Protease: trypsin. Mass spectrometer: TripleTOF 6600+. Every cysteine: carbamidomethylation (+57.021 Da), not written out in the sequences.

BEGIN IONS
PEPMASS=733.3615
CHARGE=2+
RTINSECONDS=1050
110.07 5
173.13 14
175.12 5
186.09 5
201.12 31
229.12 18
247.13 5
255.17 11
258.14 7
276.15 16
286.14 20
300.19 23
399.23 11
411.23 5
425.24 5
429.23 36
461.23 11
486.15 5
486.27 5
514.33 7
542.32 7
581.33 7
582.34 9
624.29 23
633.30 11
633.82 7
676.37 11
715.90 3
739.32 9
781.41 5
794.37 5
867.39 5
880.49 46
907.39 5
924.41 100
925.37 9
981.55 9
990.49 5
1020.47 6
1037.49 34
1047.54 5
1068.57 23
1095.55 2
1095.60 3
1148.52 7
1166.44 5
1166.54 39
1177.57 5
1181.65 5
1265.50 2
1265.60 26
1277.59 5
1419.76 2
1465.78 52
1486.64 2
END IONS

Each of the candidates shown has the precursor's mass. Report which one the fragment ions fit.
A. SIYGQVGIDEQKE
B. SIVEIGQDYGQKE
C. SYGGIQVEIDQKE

Best fit: B
Matches (b and y ions) = 4 for A, 14 for B and 1 for C.

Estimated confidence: confident
Ions assigned: 924.41 (y8) | 1166.54 (y10) | 429.23 (b4) | 1037.49 (y9) | 201.12 (b2) | 1265.60 (y11) | 300.19 (b3) | 624.29 (y5) | 229.12 (int VE) | 276.15 (y2) | 173.13 (a2) | 399.23 (int VEIG) | 461.23 (y4) | 633.30 (y11^2) | 739.32 (y6) | 258.14 (y2-H2O) | 542.32 (b5) | 581.33 (b6-H2O) | 1148.52 (y10-H2O) | 1020.47 (y9-NH3) | 186.09 (int GQ) | 411.23 (b4-H2O) | 867.39 (y7) | 907.39 (y8-NH3)